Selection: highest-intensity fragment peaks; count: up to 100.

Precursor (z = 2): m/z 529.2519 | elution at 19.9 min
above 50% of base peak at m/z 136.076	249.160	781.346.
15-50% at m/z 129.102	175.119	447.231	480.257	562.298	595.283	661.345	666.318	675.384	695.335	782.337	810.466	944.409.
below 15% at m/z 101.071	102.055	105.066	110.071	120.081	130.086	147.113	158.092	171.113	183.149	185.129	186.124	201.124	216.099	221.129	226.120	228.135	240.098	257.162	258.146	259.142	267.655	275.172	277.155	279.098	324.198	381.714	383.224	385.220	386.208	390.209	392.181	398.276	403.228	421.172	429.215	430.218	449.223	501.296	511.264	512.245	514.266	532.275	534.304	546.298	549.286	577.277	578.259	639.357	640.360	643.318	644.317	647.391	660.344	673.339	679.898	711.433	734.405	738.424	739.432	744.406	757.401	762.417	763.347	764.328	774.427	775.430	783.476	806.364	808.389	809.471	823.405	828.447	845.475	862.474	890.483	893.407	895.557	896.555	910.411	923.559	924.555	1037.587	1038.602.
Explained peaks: 175.119 -> y1 +R, 480.257 -> y4 +GFT, 595.283 -> y5 +N(deam), 666.318 -> y6 +A, 781.346 -> y7 +D, 944.409 -> y8 +Y, 277.155 -> b2 +LY, 392.181 -> b3 +D, 782.337 -> b7, 158.092 -> y1-NH3, 577.277 -> y5-H2O, 578.259 -> y5-NH3, 259.142 -> b2-H2O, 764.328 -> b7-H2O, 249.160 -> a2, 279.098 -> internal-YD, 421.172 -> internal-N(deam)GFT, 120.081 -> immonium F, 136.076 -> immonium Y
Hits:
- LYDAN(deam)GFTR 99%
Formula: C47H68N12O16 | Monoisotopic mass: 1056.4876 Da | Share of listed intensity explained: 50% | Protein: Alpha-glucan phosphorylase (Amuc_0235, B2UMC9) | Species: Akkermansia muciniphila

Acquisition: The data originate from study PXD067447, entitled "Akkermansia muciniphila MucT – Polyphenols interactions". organism=Akkermansia muciniphila ATCC BAA-835. Peptides were produced with trypsin as the protease. MS2 spectra: HCD, acquired on Orbitrap Exploris 480.